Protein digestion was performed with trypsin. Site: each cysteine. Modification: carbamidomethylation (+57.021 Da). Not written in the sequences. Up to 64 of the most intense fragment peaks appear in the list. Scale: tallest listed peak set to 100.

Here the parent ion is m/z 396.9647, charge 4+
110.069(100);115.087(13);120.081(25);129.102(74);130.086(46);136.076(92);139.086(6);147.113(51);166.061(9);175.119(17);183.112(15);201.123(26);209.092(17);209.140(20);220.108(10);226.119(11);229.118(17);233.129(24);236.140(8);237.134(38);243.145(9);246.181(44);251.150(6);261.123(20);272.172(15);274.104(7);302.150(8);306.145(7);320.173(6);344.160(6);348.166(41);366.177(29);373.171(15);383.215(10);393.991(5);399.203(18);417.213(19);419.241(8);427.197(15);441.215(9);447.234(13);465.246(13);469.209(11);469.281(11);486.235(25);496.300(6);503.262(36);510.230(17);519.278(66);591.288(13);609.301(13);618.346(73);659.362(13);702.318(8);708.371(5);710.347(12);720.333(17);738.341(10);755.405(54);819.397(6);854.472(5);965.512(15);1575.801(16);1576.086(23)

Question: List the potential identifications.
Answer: NKPYVEVHVGSEVK
Chance of being right: 0.99

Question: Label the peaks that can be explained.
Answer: {"147.113": "y1", "246.181": "y2", "519.278": "y5", "618.346": "y6", "755.405": "y7", "854.472": "y8", "243.145": "b2", "503.262": "b4", "129.102": "y1-H2O", "130.086": "y1-NH3", "965.512": "y9-H2O", "226.119": "b2-NH3", "486.235": "b4-NH3", "201.123": "int VE-CO", "209.140": "int VH-CO", "229.118": "int VE", "233.129": "int PY-CO", "237.134": "int VH", "261.123": "int PY", "274.104": "int GSE", "348.166": "int EVH-H2O", "366.177": "int EVH", "373.171": "int VGSE", "465.246": "int VEVH", "110.069": "Imm-H", "136.076": "Imm-Y"}

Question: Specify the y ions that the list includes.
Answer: y1, y2, y5, y6, y7 and y8.

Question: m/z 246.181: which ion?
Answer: The peak at m/z 246.181 comes from y2, that is, the last 2 residues (VK), charge 1+.

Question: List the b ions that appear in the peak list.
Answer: b2 and b4.